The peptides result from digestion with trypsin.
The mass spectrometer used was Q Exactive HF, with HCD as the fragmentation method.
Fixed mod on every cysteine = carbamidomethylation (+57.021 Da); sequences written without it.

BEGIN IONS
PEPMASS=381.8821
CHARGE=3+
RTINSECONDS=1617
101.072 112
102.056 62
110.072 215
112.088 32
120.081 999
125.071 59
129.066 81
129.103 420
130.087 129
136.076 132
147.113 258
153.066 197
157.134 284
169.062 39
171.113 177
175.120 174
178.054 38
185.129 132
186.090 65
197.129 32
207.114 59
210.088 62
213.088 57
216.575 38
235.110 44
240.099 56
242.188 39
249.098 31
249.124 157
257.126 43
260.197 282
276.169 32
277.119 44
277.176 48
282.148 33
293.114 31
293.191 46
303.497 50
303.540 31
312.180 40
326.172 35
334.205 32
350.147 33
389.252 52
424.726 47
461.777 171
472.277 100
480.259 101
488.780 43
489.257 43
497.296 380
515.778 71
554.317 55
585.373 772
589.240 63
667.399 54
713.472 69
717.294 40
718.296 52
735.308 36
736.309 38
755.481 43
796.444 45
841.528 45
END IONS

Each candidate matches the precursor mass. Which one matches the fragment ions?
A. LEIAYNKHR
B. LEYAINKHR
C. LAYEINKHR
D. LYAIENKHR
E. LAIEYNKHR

Answer: C

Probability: 99%
Peak identities: 102.056: E immonium; 110.072: H immonium; 112.088: R-NH3 immonium; 136.076: Y immonium; 157.134: a2; 175.120: y1; 185.129: b2; 312.180: y2; 334.205: y5^2; 480.259: y7^2; 515.778: y8^2; 554.317: y4; 667.399: y5; 796.444: y6